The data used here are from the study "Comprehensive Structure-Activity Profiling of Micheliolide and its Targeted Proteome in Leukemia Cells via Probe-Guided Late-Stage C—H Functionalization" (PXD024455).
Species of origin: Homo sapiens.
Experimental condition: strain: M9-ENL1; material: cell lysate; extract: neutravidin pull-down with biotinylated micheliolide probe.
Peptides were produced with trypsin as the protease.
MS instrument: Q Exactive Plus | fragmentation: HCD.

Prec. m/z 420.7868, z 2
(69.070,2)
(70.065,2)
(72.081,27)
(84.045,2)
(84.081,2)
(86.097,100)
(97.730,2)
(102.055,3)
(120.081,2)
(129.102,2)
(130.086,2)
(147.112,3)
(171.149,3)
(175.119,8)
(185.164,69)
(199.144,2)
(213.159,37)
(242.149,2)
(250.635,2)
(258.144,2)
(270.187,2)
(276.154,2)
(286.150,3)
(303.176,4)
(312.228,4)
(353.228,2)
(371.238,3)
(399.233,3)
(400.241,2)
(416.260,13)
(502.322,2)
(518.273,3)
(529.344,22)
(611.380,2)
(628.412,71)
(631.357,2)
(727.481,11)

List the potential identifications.
IVVLLQR
Match confidence: near certain

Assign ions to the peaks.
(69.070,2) ?
(70.065,2) ?
(72.081,27) imm V
(84.045,2) imm Q-NH3
(84.081,2) ?
(86.097,100) imm L/I
(97.730,2) ?
(102.055,3) ?
(120.081,2) ?
(129.102,2) ?
(130.086,2) ?
(147.112,3) ?
(171.149,3) internal VV-CO
(175.119,8) y1+
(185.164,69) a2+
(199.144,2) internal VV
(213.159,37) b2+
(242.149,2) internal LQ
(250.635,2) ?
(258.144,2) ?
(270.187,2) ?
(276.154,2) ?
(286.150,3) y2-NH3+
(303.176,4) y2+
(312.228,4) b3+
(353.228,2) ?
(371.238,3) ?
(399.233,3) y3-NH3+
(400.241,2) ?
(416.260,13) y3+
(502.322,2) ?
(518.273,3) ?
(529.344,22) y4+
(611.380,2) y5-NH3+
(628.412,71) y5+
(631.357,2) ?
(727.481,11) y6+

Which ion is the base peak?
At m/z 86.097: imm L/I, corresponding to the immonium ion of leucine or isoleucine.

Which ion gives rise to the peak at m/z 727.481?
m/z: 727.481 | Ion: y6+ | Description: the last 6 residues (VVLLQR), charge 1+

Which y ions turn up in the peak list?
y1, y2, y3, y4, y5 and y6.